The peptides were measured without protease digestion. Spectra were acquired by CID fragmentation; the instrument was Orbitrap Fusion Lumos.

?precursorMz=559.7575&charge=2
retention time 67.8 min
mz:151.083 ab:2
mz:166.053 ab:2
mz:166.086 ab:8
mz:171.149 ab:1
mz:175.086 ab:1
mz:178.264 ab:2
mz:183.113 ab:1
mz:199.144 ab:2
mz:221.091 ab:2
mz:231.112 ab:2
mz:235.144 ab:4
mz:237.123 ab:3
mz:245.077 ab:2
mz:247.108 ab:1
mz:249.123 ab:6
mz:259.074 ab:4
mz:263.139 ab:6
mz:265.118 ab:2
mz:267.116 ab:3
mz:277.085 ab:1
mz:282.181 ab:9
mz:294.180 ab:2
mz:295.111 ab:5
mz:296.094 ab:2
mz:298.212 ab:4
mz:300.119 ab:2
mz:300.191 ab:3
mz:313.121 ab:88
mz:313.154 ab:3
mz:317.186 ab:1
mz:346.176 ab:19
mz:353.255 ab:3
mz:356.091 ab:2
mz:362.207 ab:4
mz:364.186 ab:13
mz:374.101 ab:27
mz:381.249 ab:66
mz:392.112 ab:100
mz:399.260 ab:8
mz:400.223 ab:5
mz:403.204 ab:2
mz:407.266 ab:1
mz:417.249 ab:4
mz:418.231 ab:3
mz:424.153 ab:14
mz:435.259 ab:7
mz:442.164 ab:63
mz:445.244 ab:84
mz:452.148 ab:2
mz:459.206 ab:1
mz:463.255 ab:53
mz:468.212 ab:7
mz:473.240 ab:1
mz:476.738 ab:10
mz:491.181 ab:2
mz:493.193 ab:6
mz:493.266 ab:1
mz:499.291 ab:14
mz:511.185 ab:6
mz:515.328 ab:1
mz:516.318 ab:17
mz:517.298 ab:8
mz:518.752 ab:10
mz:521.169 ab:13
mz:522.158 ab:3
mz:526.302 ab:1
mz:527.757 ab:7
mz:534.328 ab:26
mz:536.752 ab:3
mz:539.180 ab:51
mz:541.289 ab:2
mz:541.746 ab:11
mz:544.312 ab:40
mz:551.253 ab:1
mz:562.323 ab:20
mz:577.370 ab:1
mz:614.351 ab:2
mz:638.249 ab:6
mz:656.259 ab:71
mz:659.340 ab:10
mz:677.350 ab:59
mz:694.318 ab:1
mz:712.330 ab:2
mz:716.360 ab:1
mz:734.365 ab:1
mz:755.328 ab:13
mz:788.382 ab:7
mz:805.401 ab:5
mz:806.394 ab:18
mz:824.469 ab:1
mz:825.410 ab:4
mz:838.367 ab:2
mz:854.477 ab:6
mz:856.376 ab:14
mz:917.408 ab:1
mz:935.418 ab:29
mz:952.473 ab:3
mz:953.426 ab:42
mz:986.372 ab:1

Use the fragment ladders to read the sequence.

The precursor at m/z 559.7575, charge 2+, has a neutral mass of 1117.500 Da.

Stepping through the y ions from the C-terminus, beginning from water plus a proton (19.018):
y1 166.086: +147.068 = F
y2 313.121: +147.035 = M(+15.99)
y3 442.164: +129.043 = E
y5 656.259: +214.095 = maybe D + V; order not shown
y6 755.328: +99.069 = V
y7 856.376: +101.048 = T
From the final y ion to the full peptide (MH+): 262.13 = maybe V + Y; order not shown

b ions read from the N-terminal end; the starting point is a proton (1.007):
b2 263.139: +262.132 = maybe V + Y; order not shown
b3 364.186: +101.047 = T
b4 463.255: +99.069 = V
b5 562.323: +99.068 = V
b6 677.350: +115.027 = D
b7 806.394: +129.044 = E
b8 953.426: +147.032 = M(+15.99)
From the last b ion to the whole peptide (MH+, less water): 147.07 = F

Result: <262.132>TVVDEM[Oxidation]F, incomplete where a mass is shown.

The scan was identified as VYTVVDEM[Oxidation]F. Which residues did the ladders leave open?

262.132 = VY (calculated 262.132)
Its calculated mass is 1117.500 Da, and the precursor gives 1117.500.

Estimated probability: 0.99
What each peak is: 166.09 = y1, 171.15 = int VV-CO, 199.14 = int VV, 235.14 = a2, 237.12 = int YT-CO, 245.08 = int DE, 247.11 = int YT-H2O, 249.12 = y2-CH4SO, 259.07 = int EM[Oxidation]-H2O, 263.14 = b2, 265.12 = int YT, 277.09 = int EM[Oxidation], 282.18 = int TVV-H2O, 295.11 = y2-H2O, 300.19 = int TVV, 313.12 = y2, 346.18 = b3-H2O, 364.19 = b3, 374.10 = int DEM[Oxidation]-H2O, 392.11 = int DEM[Oxidation], 424.15 = y3-H2O, 435.26 = a4, 442.16 = y3, 445.24 = b4-H2O, 463.26 = b4, 491.18 = int VDEM[Oxidation], 493.19 = y4-CH4SO, 527.76 = p-CH4SO 2+, 534.33 = a5, 539.18 = y4-H2O, 544.31 = b5-H2O, 562.32 = b5, 638.25 = y5-H2O, 656.26 = y5, 659.34 = b6-H2O, 677.35 = b6, 755.33 = y6, 788.38 = b7-H2O, 806.39 = b7, 838.37 = y7-H2O, 856.38 = y7, 935.42 = b8-H2O, 953.43 = b8